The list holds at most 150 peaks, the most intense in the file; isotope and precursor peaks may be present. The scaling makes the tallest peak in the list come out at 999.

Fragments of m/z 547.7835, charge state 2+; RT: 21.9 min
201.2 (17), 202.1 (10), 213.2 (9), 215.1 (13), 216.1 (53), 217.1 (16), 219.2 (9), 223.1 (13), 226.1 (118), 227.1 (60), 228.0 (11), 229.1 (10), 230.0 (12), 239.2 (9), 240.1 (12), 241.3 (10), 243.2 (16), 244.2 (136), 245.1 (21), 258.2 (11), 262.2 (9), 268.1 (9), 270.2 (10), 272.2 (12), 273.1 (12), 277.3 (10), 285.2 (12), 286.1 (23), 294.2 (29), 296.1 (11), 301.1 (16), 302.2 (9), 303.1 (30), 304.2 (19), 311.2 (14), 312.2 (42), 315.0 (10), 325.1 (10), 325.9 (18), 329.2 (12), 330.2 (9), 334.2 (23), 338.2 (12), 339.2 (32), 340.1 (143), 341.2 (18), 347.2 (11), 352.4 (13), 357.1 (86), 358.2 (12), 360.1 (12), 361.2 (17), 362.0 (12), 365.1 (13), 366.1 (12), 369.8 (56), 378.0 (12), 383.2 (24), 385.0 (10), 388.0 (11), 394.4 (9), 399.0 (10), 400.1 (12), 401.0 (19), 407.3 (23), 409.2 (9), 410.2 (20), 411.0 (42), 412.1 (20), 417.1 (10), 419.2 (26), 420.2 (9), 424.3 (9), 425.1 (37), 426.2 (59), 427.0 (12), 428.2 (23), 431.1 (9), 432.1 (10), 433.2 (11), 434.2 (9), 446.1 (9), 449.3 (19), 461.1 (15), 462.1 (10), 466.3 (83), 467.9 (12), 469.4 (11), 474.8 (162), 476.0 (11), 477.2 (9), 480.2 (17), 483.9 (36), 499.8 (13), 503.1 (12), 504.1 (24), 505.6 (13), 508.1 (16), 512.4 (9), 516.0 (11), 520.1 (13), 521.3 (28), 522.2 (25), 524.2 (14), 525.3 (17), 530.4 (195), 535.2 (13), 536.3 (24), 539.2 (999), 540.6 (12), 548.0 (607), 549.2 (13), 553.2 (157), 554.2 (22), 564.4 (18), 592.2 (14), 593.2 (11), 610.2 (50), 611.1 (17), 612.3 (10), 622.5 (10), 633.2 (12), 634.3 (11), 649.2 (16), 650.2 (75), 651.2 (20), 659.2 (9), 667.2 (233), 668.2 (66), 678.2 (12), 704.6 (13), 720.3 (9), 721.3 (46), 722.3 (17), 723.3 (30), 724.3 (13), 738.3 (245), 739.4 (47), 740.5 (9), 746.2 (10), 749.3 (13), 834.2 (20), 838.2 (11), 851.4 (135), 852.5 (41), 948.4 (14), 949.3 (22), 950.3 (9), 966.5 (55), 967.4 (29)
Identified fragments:
303.1 y2
466.3 y3
553.2 y4
667.2 y5
334.2 y5^2+
738.3 y6
369.8 y6^2+
851.4 y7
426.2 y7^2+
966.5 y8
244.2 b2
357.1 b3
428.2 b4
286.1 y2-NH3
536.3 y4-NH3
650.2 y5-NH3
721.3 y6-NH3
226.1 b2-H2O
339.2 b3-H2O
340.1 b3-NH3
216.1 a2
474.8 b8^2+ or y8-H2O^2+
539.2 precursor-H2O^2+
358.2 b3 13C
554.2 y4 13C
651.2 y5-NH3 13C
668.2 y5 13C
722.3 y6-NH3 13C
739.4 y6 13C
852.5 y7 13C
967.4 y8 13C
Candidate: QDLANSYRK
Confidence: 99%
Formula: C46H75N15O16; Explained intensity: 56%; Bond coverage: 7 of 8; From protein: Putative phosphoesterase YjcG (yjcG, O31629); Protein's organism: Bacillus subtilis; Measured neutral mass: 1093.552 Da; Cleavage: one end was not made by the enzyme

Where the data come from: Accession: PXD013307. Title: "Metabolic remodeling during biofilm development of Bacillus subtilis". The sample under study is from Bacillus subtilis subsp. subtilis NCIB 3610 = ATCC 6051 = DSM 10. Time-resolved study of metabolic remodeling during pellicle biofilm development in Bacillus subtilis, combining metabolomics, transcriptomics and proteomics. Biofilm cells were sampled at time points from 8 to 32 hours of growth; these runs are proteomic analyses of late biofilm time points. The sample: strain: NCIB 3610; material: pellicle biofilm cells; time: 32 h. The digesting enzyme was trypsin. Fragmentation type: HCD. The fragment scans are low resolution (about ±0.5 m/z).